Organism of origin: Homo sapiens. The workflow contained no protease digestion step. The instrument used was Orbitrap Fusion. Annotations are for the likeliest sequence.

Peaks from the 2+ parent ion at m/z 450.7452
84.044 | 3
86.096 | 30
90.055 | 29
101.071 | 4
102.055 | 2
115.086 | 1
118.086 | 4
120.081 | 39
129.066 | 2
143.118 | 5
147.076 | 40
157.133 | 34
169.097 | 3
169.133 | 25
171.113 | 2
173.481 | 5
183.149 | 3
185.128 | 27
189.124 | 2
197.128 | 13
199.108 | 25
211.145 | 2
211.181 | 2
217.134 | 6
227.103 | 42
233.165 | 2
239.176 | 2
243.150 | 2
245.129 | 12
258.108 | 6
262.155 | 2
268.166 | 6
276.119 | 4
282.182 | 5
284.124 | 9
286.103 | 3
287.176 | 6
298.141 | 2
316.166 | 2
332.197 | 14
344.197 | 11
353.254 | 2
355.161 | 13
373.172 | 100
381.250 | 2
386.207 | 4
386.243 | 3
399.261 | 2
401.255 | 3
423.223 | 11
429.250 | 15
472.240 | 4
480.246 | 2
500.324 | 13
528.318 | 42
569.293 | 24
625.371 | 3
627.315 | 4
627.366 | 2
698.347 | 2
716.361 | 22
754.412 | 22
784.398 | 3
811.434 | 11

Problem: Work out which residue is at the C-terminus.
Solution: Alanine (A)

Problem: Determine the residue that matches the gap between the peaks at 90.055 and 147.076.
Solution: Subtraction gives 57.021, which matches the residue mass of glycine (G) (57.021).

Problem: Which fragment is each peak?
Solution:
84.04  E-H2O immonium
86.10  L/I immonium
90.06  y1+
102.06  E immonium
120.08  F immonium
129.07  y2-H2O+
147.08  y2+
157.13  a2+
169.13  int PV-CO
185.13  b2+
197.13  int PV
199.11  int PE-CO
217.13  int FP-CO
227.10  int PE
245.13  int FP
258.11  y3-H2O+
276.12  y3+
284.12  int PEG
332.20  b3+
344.20  int FPV
355.16  y4-H2O+
373.17  y4+
401.26  a4+
423.22  int PVPE
429.25  b4+
472.24  y5+
480.25  int PVPEG
500.32  a5+
528.32  b5+
569.29  y6+
625.37  b6+
698.35  y7-H2O+
716.36  y7+
754.41  b7+
811.43  b8+

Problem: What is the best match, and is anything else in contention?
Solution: ALFPVPEGA - very high

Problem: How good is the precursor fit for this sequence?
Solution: The error is +0.6 ppm, given a calculated m/z of 450.7449.

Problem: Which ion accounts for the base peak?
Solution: m/z 373.172: y4+, the last 4 residues (PEGA), charge 1+.

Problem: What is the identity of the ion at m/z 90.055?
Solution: At m/z 90.055 the ion is y1+, which denotes the last residue (A), charge 1+.

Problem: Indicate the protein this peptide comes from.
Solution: Mortality factor 4-like protein 1 (MORF4L1, Q9UBU8), residues 72 to 80.